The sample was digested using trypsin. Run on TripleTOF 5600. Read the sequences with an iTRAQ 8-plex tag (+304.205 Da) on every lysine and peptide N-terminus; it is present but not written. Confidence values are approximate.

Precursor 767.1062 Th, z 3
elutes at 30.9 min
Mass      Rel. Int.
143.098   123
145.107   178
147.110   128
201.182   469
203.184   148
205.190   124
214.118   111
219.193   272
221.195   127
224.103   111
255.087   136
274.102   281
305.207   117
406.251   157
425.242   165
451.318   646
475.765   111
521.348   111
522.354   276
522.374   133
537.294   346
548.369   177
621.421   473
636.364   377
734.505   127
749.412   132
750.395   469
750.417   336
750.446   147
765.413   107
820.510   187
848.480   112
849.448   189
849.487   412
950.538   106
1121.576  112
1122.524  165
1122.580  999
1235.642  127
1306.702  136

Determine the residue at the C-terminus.
Lysine [K].

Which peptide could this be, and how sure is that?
{"TMVNVTGDLAGTTIVAK": 0.99}

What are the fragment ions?
451.318: y1, 522.354: y2, 621.421: y3, 734.505: y4, 537.294: b2, 636.364: b3, 750.417: b4, 849.487: b5, 950.538: b6, 1122.580: b8, 1235.642: b9, 1306.702: b10, 214.118: int. VN, 274.102: int. TGD